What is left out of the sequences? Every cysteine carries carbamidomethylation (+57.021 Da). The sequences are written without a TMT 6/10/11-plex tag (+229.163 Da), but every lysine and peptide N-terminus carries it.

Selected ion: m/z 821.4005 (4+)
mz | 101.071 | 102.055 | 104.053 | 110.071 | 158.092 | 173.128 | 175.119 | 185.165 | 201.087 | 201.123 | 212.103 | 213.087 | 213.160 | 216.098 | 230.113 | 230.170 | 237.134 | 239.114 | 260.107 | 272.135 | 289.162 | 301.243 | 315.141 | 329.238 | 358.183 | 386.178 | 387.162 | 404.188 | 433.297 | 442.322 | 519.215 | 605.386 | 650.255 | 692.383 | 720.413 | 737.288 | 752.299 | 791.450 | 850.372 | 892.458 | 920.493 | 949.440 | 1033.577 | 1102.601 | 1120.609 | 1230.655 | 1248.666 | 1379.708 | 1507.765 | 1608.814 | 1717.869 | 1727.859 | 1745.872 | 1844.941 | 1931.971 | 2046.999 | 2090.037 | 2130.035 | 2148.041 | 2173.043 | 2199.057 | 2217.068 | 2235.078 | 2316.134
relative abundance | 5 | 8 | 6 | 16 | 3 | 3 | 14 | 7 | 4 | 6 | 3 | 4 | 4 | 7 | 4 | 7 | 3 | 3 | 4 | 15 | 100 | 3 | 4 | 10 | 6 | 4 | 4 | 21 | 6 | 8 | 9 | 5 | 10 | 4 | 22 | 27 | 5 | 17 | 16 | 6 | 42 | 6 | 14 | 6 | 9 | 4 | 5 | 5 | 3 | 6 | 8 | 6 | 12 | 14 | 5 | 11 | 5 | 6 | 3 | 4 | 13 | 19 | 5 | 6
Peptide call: VLYDAELSQMQTHVSDTSVVLSMDN(+0.98)NR (confidence 0.99)
Calculated mass: 3281.5747 Da | Share of listed intensity explained: 91% | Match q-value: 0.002 | Protein match: Keratin, type II cytoskeletal 4 (KRT4, P19013) | Residues: 274-300 | Neutral mass: 3281.573 Da | Residues whose order the peaks leave open: none
Peaks accounted for:
ion	m/z
y1	175.119
y2	289.162
y3	404.188
y4	519.215
y5	650.255
y6	737.288
y7	850.372
y8	949.440
b1	329.238
b2	442.322
b3	605.386
b4	720.413
b5	791.450
b6	920.493
b7	1033.577
b8	1120.609
b9	1248.666
b10	1379.708
b11	1507.765
b12	1608.814
b13	1745.872
b14	1844.941
b15	1931.971
b16	2046.999
b17	2148.041
b18	2235.078
y1-NH3	158.092
y2-NH3	272.135
y3-H2O	386.178
y3-NH3	387.162
b8-H2O	1102.601
b9-H2O	1230.655
b13-H2O	1727.859
b17-H2O	2130.035
b18-H2O	2217.068
b19-H2O	2316.134
a1	301.243
a13	1717.869
LS-CO internal	173.128
VL-CO internal	185.165
AE internal	201.087
LS internal	201.123
QT-H2O internal	212.103
VL internal	213.160
SQ internal	216.098
QT internal	230.113
HV internal	237.134
TH internal	239.114
QM internal	260.107
immonium Q	101.071
immonium E	102.055
immonium M	104.053
immonium H	110.071
whole tag	230.170

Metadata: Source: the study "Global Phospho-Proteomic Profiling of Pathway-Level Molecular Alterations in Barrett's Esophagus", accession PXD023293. The sample under study is from Homo sapiens. Experimental condition: material: esophageal biopsy; multiplexed: Barrett's esophagus, paired adjacent normal and non-Barrett's control biopsies. The proteins underwent trypsin digestion. MS/MS acquired on Q Exactive HF-X. Fragment peaks have been charge-reduced to 1+ wherever their charge could be determined.